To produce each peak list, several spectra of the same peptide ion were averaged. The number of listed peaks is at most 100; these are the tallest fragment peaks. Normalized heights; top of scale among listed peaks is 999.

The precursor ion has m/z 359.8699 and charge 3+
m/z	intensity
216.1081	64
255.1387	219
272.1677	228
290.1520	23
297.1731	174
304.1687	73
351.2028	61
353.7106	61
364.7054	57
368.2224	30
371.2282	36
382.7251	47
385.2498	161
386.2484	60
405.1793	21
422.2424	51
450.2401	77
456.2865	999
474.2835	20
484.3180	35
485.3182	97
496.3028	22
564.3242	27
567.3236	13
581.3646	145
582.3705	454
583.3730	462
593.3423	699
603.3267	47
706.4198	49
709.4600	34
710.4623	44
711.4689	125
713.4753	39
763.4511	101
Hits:
  GWAGIHAIPR (confidence 99%)
Elemental formula: C50H76N16O11
Explained intensity: 59%
Bonds covered: 6 of 9
Order not shown by the fragments: G1-A3, P9-R10
Identified fragments: a2 = 216.1081; y2-17 = 255.1387; y2 = 272.1677; y5^2+ = 297.1731; y6^2+ = 353.7106; y3-17 = 368.2224; y3 = 385.2498; y3 13C = 386.2484; y4 = 456.2865; y5 = 593.3423; y6 = 706.4198; y7 = 763.4511

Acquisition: In terms of species, the sample is from Zea mays. Frag. method: CID.